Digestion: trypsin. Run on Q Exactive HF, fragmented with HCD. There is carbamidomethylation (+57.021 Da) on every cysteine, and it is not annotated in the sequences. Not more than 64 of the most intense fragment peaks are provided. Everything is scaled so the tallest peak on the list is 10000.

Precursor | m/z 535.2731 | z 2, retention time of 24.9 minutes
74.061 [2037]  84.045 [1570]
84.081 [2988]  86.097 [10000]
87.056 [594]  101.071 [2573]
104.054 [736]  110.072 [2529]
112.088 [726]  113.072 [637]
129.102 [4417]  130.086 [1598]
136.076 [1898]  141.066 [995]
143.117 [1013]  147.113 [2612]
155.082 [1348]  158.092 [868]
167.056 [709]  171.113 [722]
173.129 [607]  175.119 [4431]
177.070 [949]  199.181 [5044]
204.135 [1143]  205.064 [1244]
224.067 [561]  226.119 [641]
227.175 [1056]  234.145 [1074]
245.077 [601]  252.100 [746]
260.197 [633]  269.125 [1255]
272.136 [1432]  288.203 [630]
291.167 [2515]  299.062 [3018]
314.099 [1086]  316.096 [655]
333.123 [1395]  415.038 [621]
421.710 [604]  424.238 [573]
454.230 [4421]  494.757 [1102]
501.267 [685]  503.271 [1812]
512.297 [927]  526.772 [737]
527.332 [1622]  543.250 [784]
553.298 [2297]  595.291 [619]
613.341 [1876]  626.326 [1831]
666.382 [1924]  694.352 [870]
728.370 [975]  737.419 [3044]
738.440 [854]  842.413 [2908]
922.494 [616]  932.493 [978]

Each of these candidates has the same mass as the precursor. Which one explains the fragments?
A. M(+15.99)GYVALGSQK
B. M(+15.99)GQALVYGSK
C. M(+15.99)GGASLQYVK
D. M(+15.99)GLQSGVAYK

M(+15.99)GQALVYGSK (B).

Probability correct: 99%
Identified fragments: [(84.045, "immonium Q-17"), (84.081, "immonium K-17"), (86.097, "immonium L/I"), (101.071, "immonium Q"), (104.054, "immonium M"), (129.102, "y1-18"), (130.086, "y1-17"), (136.076, "immonium Y"), (141.066, "b2-64"), (147.113, "y1"), (177.070, "a2"), (205.064, "b2"), (234.145, "y2"), (269.125, "b3-64"), (291.167, "y3"), (316.096, "b3-17"), (333.123, "b3"), (424.238, "y8-18^2"), (454.230, "y4"), (503.271, "precursor-64^2"), (553.298, "y5"), (666.382, "y6"), (737.419, "y7"), (922.494, "y9")]